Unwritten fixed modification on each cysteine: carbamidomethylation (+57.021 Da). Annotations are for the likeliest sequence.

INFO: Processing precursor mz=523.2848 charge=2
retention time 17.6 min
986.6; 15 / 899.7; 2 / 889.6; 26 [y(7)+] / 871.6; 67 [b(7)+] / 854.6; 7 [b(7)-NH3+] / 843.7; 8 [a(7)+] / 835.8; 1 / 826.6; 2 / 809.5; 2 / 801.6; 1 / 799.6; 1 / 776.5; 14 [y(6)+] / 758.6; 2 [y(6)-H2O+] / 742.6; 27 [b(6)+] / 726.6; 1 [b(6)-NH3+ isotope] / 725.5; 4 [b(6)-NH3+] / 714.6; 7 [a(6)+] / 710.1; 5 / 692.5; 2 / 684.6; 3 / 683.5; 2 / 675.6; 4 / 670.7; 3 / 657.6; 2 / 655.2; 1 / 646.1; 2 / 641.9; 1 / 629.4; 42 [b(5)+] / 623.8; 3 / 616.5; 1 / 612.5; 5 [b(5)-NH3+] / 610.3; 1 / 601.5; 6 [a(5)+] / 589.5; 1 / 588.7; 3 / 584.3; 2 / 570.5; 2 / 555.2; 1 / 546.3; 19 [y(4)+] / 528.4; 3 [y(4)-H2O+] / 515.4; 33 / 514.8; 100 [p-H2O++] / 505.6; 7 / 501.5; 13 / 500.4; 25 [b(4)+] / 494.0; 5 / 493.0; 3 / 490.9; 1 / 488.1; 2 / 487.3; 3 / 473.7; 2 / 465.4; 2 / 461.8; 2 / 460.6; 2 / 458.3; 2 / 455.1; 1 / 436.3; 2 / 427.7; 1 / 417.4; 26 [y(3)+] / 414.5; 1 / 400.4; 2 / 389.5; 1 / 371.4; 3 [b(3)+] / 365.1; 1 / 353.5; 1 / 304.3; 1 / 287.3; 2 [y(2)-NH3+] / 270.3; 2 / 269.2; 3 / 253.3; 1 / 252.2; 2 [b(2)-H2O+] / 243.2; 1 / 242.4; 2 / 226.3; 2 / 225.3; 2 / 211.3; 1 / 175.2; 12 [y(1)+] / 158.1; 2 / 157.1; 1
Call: RLTEEIER 99%
Modified residues: none
Chemical formula: C43H76N14O16
Precursor mass error: -1.3 ppm
Explained intensity: 71%
Cleavages seen: 7 of 7
Protein: Cullin-3A (CUL3A, Q9ZVH4)
Position in protein: 231-238
Stretches of unproven order: none

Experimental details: Sample source (organism): Arabidopsis thaliana. Experimental condition: material: cell suspension culture; strain: PSB-D. Protein digestion was performed with trypsin. Mass spectrometer used: LTQ Orbitrap Velos. The fragment scans are low resolution (about ±0.5 m/z).